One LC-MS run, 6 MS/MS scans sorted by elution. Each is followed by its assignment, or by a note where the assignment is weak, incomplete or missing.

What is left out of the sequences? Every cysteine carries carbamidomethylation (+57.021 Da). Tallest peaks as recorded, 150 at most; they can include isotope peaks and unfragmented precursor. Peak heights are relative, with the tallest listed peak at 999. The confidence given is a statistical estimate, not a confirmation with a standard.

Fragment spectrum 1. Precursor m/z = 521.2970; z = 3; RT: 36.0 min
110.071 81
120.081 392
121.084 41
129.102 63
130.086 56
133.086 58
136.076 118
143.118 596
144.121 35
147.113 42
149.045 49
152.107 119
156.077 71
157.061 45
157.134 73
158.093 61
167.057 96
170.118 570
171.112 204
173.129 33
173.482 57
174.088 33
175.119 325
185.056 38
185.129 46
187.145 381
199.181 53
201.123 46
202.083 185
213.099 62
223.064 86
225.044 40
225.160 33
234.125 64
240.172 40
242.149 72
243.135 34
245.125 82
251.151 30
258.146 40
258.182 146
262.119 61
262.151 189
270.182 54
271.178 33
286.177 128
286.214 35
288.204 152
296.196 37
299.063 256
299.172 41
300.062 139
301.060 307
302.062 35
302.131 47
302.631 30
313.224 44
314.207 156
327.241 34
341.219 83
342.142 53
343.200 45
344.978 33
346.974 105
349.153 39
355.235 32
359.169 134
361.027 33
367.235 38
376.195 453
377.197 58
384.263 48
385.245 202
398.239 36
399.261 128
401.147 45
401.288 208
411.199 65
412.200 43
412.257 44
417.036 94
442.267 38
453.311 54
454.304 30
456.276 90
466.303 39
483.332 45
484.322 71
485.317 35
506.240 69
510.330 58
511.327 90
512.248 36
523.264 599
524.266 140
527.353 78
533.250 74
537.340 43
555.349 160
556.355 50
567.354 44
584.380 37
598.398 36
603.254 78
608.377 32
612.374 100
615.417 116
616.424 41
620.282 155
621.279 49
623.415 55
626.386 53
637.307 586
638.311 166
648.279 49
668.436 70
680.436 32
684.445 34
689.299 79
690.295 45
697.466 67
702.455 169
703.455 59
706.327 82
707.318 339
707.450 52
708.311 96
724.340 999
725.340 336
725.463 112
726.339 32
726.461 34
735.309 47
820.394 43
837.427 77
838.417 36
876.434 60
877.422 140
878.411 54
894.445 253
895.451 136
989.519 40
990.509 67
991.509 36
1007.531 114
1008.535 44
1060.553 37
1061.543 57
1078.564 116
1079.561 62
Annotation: 120.081 -> immonium F, 121.084 -> immonium F+i, 143.118 -> a2, 144.121 -> a2+i, 157.134 -> int(AL-CO), 158.093 -> y1-NH3, 171.112 -> b2, 173.129 -> int(LS-CO), 174.088 -> int(SN-CO), 175.119 -> y1, 185.129 -> int(AL), 201.123 -> int(LS), 202.083 -> int(SN), 234.125 -> int(NF-CO), 242.149 -> int(ALG), 245.125 -> y2-NH3, 258.146 -> int(GLS), 258.182 -> int(K(hib)A-CO), 262.119 -> int(NF), 262.151 -> y2, 270.182 -> b3, 286.177 -> int(K(hib)A), 286.214 -> int(VK(hib)-CO), 314.207 -> int(VK(hib)), 349.153 -> int(SNF), 355.235 -> int(ALGL), 359.169 -> y3-NH3, 376.195 -> y3, 377.197 -> y3+i, 385.245 -> int(VK(hib)A), 399.261 -> int(K(hib)AL), 466.303 -> b4-H2O, 506.240 -> y4-NH3, 523.264 -> y4, 524.266 -> y4+i, 527.353 -> a5, 537.340 -> b5-H2O, 555.349 -> b5, 556.355 -> b5+i, 620.282 -> y5-NH3, 637.307 -> y5, 638.311 -> y5+i, 668.436 -> b6, 697.466 -> a7, 706.327 -> y6-H2O, 707.318 -> y6-NH3, 707.450 -> b7-H2O, 724.340 -> y6, 725.340 -> y6+i, 725.463 -> b7, 726.339 -> y6+2i, 726.461 -> b7+i, 820.394 -> y7-NH3, 837.427 -> y7, 876.434 -> y8-H2O, 877.422 -> y8-NH3, 894.445 -> y8, 895.451 -> y8+i, 989.519 -> y9-H2O, 990.509 -> y9-NH3, 991.509 -> y9-NH3+i, 1007.531 -> y9, 1008.535 -> y9+i, 1060.553 -> y10-H2O, 1061.543 -> y10-NH3, 1078.564 -> y10, 1079.561 -> y10+i
Sequences that fit: {"GLVK(hib)ALGLSNFNSR": "90%"}
Formula: C69H116N20O21
Precursor mass error: +4.3 ppm
Bonds covered: 12 of 13
Species: Mus musculus
Residues the ladder does not order: G1-L2

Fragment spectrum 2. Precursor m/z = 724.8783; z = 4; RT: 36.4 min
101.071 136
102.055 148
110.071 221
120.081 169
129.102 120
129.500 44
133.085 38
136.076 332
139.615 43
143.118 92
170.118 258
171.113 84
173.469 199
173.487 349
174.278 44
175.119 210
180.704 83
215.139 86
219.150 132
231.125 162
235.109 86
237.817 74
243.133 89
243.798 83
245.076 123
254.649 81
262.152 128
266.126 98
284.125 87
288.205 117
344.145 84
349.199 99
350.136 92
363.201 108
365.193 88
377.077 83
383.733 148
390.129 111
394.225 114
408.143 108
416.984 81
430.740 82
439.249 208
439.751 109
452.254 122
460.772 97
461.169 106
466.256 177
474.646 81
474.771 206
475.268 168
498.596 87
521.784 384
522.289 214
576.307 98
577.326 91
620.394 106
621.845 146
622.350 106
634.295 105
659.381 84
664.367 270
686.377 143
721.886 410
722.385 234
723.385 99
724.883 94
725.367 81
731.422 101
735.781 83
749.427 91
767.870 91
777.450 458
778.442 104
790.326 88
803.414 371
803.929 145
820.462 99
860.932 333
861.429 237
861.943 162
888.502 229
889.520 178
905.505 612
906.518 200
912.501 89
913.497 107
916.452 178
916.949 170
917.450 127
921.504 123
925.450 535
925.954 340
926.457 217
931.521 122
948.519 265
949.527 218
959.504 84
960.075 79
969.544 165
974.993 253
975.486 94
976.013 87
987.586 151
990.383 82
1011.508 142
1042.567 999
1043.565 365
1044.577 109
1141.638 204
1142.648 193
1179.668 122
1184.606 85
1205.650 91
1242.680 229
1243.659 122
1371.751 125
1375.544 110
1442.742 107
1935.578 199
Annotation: 101.071 -> immonium Q, 102.055 -> immonium E, 110.071 -> immonium H, 136.076 -> immonium Y, 143.118 -> int(AV-CO), 171.113 -> int(AV), 175.119 -> y1, 215.139 -> int(LE-CO), 235.109 -> int(YA), 243.133 -> int(LE), 245.076 -> int(ED), 262.152 -> y2, 266.126 -> int(HQ), 344.145 -> int(VED), 350.136 -> int(DYA), 363.201 -> y3, 365.193 -> int(VHQ), 390.129 -> int(EDY-H2O), 394.225 -> b3, 408.143 -> int(EDY), 430.740 -> b7-NH3²⁺, 439.249 -> b7²⁺, 439.751 -> b7²⁺+i, 466.256 -> b8-NH3²⁺, 474.771 -> b8²⁺, 521.784 -> y8²⁺, 522.289 -> y8²⁺+i, 577.326 -> y4, 620.394 -> b5, 621.845 -> y10²⁺, 622.350 -> y10²⁺+i, 664.367 -> y5, 686.377 -> y11²⁺, 721.886 -> y12²⁺, 722.385 -> y12²⁺+i, 724.883 -> p⁴⁺, 731.422 -> b6-H2O, 749.427 -> b6, 777.450 -> y6, 803.414 -> y13²⁺, 860.932 -> y14²⁺, 861.429 -> y14²⁺+i, 905.505 -> y7, 916.452 -> y15-H2O²⁺, 916.949 -> y15-H2O²⁺+i, 917.450 -> y15-H2O²⁺+2i, 925.450 -> y15²⁺, 925.954 -> y15²⁺+i, 926.457 -> y15²⁺+2i, 931.521 -> b8-NH3, 948.519 -> b8, 949.527 -> b8+i, 974.993 -> y16²⁺, 975.486 -> y16²⁺+i, 1042.567 -> y8, 1043.565 -> y8+i, 1044.577 -> y8+2i, 1141.638 -> y9, 1142.648 -> y9+i, 1242.680 -> y10, 1371.751 -> y11, 1442.742 -> y12
Sequences that fit: {"KHQILEQAVEDYAETVHQLSK(hib)TSR": "90%"}
Formula: C125H202N36O43
Precursor mass error: +3.9 ppm
Bonds covered: 20 of 23
Species: Mus musculus
Residues the ladder does not order: K1-Q3

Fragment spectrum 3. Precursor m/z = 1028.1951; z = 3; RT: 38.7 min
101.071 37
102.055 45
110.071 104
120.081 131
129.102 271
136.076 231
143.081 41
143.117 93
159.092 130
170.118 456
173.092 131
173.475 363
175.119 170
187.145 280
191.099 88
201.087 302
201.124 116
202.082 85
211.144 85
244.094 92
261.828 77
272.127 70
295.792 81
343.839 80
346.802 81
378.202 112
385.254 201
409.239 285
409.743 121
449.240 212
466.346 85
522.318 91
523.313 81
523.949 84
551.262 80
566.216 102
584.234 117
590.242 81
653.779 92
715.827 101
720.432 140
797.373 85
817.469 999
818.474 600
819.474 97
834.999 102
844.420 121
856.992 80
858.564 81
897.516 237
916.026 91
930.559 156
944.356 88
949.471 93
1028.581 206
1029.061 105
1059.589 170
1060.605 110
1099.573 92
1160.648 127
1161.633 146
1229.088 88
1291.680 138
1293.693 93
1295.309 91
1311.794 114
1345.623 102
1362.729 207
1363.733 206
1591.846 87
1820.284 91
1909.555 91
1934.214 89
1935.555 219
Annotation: 102.055 -> a1, 110.071 -> immonium H, 136.076 -> immonium Y, 173.092 -> a2, 175.119 -> y1, 201.087 -> b2, 272.127 -> b3, 385.254 -> y3, 409.239 -> y7²⁺, 409.743 -> y7²⁺+i, 449.240 -> int(AYK(hib)), 522.318 -> y4, 584.234 -> b6-H2O, 797.373 -> b8-NH3, 817.469 -> y7, 818.474 -> y7+i, 819.474 -> y7+2i, 930.559 -> y8, 1059.589 -> y9, 1160.648 -> y10, 1291.680 -> y11, 1362.729 -> y12, 1363.733 -> y12+i
Sequences that fit: {"EAAENSLVAYK(hib)AASDIAMTELPPTHPIR selected as M+1": "40%"}

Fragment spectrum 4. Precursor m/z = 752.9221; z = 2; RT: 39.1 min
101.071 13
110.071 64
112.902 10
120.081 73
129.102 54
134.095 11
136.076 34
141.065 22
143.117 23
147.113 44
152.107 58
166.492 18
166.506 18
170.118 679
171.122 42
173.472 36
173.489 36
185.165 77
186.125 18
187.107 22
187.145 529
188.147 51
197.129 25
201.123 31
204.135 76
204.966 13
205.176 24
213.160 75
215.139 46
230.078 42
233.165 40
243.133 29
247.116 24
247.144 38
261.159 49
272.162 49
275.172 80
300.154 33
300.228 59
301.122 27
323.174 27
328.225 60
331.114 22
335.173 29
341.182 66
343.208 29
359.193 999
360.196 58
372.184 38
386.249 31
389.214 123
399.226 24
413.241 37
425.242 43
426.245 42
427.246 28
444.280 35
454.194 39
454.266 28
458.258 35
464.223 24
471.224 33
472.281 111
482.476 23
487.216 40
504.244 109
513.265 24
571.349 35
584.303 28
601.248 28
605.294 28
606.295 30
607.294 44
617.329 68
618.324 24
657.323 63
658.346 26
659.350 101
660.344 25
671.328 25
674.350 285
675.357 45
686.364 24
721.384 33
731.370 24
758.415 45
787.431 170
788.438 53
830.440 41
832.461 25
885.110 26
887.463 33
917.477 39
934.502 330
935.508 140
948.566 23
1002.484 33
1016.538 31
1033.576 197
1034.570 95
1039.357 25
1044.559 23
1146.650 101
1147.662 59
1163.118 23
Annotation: 120.081 -> immonium F, 129.102 -> y1-H2O, 147.113 -> y1, 185.165 -> int(LV-CO), 186.125 -> y2-H2O, 187.107 -> y2-NH3, 204.135 -> y2, 213.160 -> int(LV), 230.078 -> int(DN), 233.165 -> int(FL-CO), 247.144 -> int(VF), 261.159 -> int(FL), 272.162 -> int(GK(hib)), 275.172 -> y3, 300.228 -> int(K(hib)L-CO), 328.225 -> int(K(hib)L), 341.182 -> b3-H2O, 359.193 -> b3, 360.196 -> b3+i, 372.184 -> y4-NH3, 389.214 -> y4, 399.226 -> int(LGLD), 444.280 -> a4, 454.266 -> b4-H2O, 472.281 -> b4, 487.216 -> y5-NH3, 504.244 -> y5, 571.349 -> b5, 617.329 -> y6, 657.323 -> y7-NH3, 674.350 -> y7, 675.357 -> y7+i, 787.431 -> y8, 788.438 -> y8+i, 917.477 -> y9-NH3, 934.502 -> y9, 935.508 -> y9+i, 1016.538 -> y10-NH3, 1033.576 -> y10, 1146.650 -> y11, 1147.662 -> y11+i
Sequences that fit: {"SGK(hib)LVFLGLDNAGK": "90%"}
Formula: C68H113N17O21
Precursor mass error: -0.0 ppm
Bonds covered: 11 of 13
Residues the ladder does not order: S1-K3

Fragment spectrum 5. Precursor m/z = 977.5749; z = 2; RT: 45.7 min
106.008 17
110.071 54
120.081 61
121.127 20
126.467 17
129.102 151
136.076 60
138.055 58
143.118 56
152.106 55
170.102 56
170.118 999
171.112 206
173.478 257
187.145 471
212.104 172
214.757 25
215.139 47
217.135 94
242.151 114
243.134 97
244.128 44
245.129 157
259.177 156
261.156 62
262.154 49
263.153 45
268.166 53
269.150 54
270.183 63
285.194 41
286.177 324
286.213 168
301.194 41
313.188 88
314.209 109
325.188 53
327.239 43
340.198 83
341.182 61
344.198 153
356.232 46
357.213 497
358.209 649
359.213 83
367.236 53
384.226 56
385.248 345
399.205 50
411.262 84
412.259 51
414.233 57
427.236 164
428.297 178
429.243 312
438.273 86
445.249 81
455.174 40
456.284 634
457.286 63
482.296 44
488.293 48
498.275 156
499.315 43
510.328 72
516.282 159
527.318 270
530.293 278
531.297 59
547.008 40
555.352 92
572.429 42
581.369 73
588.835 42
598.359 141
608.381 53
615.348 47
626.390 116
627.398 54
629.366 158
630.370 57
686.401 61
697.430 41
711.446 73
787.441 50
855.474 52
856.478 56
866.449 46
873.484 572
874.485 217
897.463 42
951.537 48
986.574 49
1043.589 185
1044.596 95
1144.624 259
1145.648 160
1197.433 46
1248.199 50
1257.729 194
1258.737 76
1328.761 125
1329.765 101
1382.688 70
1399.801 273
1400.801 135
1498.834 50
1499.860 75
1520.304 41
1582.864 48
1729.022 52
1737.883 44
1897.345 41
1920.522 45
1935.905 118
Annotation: 120.081 -> immonium F, 129.102 -> y1-H2O, 143.118 -> a2, 171.112 -> b2, 242.151 -> b3, 244.128 -> y2-NH3, 261.156 -> y2, 268.166 -> int(GLP), 286.177 -> int(ALT), 340.198 -> y3-H2O, 341.182 -> y3-NH3, 344.198 -> int(PFV), 357.213 -> int(AAK(hib)), 358.209 -> y3, 359.213 -> y3+i, 385.248 -> int(AK(hib)V), 429.243 -> y4, 438.273 -> b4-H2O, 445.249 -> int(PFVT), 456.284 -> b4, 457.286 -> int(LPFV), 516.282 -> int(PFVTA), 530.293 -> y5, 531.297 -> y5+i, 555.352 -> b5, 608.381 -> b6-H2O, 626.390 -> b6, 627.398 -> b6+i, 629.366 -> y6, 630.370 -> y6+i, 697.430 -> b7, 855.474 -> y8-H2O, 856.478 -> y8-H2O+i, 873.484 -> y8, 874.485 -> y8+i, 986.574 -> y9, 1043.589 -> y10, 1044.596 -> y10+i, 1144.624 -> y11, 1257.729 -> y12, 1258.737 -> y12+i, 1328.761 -> y13, 1329.765 -> y13+i, 1399.801 -> y14, 1400.801 -> y14+i
Sequences that fit: {"VAAK(hib)VAALTGLPFVTAPNK": "90%"}
Formula: C91H152N22O25
Precursor mass error: +2.7 ppm
Bonds covered: 15 of 18
Species: Mus musculus
Residues the ladder does not order: V1-A2, P12-F13, N18-K19

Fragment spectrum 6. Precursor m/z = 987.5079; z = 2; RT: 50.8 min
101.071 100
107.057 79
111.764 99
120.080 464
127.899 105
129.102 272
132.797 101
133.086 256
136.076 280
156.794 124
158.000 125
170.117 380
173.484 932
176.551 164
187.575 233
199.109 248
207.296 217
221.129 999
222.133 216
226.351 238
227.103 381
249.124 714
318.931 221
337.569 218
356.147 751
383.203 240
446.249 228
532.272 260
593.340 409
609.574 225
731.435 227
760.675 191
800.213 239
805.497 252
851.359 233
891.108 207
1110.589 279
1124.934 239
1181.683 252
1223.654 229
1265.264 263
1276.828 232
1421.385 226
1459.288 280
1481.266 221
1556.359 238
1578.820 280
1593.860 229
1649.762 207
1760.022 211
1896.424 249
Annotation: 120.080 -> immonium F, 129.102 -> y1-H2O, 221.129 -> a2, 222.133 -> a2+i, 249.124 -> b2, 356.147 -> int(PEE), 593.340 -> y4, 805.497 -> y6, 1110.589 -> y9, 1223.654 -> y10, 1578.820 -> y13
Sequences that fit: {"TFFPEEISSMVLTK(hib)MK": "25%", "TFFPEEISSMVLTKMK(hib)": "10%"}
Too few site-determining ions to place the modification firmly.

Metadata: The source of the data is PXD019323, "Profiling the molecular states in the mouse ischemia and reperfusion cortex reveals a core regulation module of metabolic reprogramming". This one is from Mus musculus. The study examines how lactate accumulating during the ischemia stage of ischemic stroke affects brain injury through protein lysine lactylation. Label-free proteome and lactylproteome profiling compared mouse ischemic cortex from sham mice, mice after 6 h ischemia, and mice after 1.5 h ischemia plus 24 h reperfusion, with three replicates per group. Proteins were cut into peptides with trypsin. MS instrument: Q Exactive Plus | fragmentation: HCD.